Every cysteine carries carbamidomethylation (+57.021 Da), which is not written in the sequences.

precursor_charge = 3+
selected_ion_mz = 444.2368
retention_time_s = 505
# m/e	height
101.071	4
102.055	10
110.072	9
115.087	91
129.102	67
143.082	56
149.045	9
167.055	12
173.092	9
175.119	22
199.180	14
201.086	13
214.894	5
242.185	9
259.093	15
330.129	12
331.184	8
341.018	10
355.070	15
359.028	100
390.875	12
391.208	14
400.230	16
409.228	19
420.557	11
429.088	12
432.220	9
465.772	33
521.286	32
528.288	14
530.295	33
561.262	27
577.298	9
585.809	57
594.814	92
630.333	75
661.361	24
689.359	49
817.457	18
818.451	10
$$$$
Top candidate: AAEELKKEQER
Posterior probability: 0.99
Modified residues: none | Chemical formula: C55H95N17O21 | Theoretical neutral mass: 1329.6888 Da | Error: -0.2 ppm | Intensity explained: 66% | Precursor neutral mass: 1329.689 Da | Order taken from the database: Q9-E10
Labelled peaks: 101.07 Q immonium, 102.06 E immonium, 115.09 a2+, 143.08 b2+, 173.09 internal AE-CO, 175.12 y1+, 201.09 internal AE, 242.19 internal LK, 259.09 internal EE, 330.13 internal AEE, 409.23 y6++, 420.56 y10+++, 432.22 y3+, 465.77 y7++, 521.29 y8-H2O++, 530.30 y8++, 561.26 y4+, 585.81 y9-H2O++, 594.81 y9++, 630.33 y10++, 689.36 y5+, 817.46 y6+

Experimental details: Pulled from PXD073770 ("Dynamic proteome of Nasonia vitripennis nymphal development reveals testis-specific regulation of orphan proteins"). In terms of species, the sample is from Nasonia vitripennis. The sample was digested using trypsin. The data come from Q Exactive HF.